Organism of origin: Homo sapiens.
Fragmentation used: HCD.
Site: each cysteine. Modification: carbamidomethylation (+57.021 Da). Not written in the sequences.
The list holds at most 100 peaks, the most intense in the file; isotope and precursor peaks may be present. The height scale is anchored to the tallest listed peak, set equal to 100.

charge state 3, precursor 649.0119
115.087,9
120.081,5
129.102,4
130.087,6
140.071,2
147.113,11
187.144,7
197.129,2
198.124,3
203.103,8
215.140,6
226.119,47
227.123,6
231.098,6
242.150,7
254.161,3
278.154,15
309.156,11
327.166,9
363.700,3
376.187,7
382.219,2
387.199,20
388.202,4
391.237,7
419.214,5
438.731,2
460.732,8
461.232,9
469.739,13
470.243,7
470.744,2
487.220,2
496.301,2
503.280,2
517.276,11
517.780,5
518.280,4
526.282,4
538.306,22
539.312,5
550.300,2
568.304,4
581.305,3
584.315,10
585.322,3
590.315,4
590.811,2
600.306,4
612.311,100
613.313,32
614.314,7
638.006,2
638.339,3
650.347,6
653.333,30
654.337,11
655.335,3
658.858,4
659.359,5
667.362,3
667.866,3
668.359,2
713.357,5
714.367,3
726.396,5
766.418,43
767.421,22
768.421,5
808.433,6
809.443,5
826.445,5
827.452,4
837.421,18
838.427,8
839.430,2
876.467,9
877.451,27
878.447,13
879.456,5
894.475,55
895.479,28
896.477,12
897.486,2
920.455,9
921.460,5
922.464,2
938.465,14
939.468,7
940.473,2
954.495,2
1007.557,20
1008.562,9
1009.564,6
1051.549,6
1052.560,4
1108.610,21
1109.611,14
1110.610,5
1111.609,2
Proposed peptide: TERPQPQTLQLDFLMK (99%)
PTMs: none
Error: -0.0 ppm
Intensity explained: 89%
Bond coverage: 12 of 15
Protein's organism: Homo sapiens
Measured neutral mass: 1944.014 Da
Residues whose order the peaks leave open: T1-E2, P4-Q5, P6-Q7
Annotation: 120.081 Imm-F | 129.102 y1-H2O | 130.087 y1-NH3 | 147.113 y1 | 187.144 int(TL-CO) | 197.129 int(TL-H2O) | 198.124 int(PQ-CO) | 203.103 a2 | 215.140 int(TL) | 226.119 int(PQ) | 227.123 int(PQ) M+1 | 231.098 b2 | 242.150 int(LQ) | 254.161 int(RP) | 278.154 y2 | 327.166 y5++ | 376.187 int(LDF) | 382.219 int(RPQ) | 387.199 b3 | 388.202 b3 M+1 | 391.237 y3 | 419.214 b7++ | 438.731 y7-H2O++ | 460.732 b8-H2O++ | 461.232 b8-NH3++ | 469.739 b8++ | 470.243 b8++ M+1 | 470.744 b8++ M+2 | 517.276 b9-H2O++ | 517.780 b9-H2O++ M+1 | 518.280 b9-H2O++ M+2 | 526.282 b9++ | 538.306 y4 | 539.312 y4 M+1 | 581.305 b10-H2O++ | 584.315 a5 | 585.322 a5 M+1 | 590.315 b10++ | 612.311 b5 | 613.313 b5 M+1 | 614.314 b5 M+2 | 638.339 b11-NH3++ | 653.333 y5 | 654.337 y5 M+1 | 655.335 y5 M+2 | 658.858 y11-NH3++ | 659.359 y11-NH3++ M+1 | 667.362 y11++ | 667.866 y11++ M+1 | 766.418 y6 | 767.421 y6 M+1 | 768.421 y6 M+2 | 837.421 b7 | 838.427 b7 M+1 | 839.430 b7 M+2 | 876.467 y7-H2O | 877.451 y7-NH3 | 894.475 y7 | 895.479 y7 M+1 | 896.477 y7 M+2 | 897.486 y7 M+3 | 920.455 b8-H2O | 921.460 b8-H2O M+1 | 922.464 b8-H2O M+2 | 938.465 b8 | 939.468 b8 M+1 | 940.473 b8 M+2 | 1007.557 y8 | 1008.562 y8 M+1 | 1009.564 y8 M+2 | 1051.549 b9 | 1052.560 b9 M+1 | 1108.610 y9 | 1109.611 y9 M+1 | 1110.610 y9 M+2 | 1111.609 y9 M+3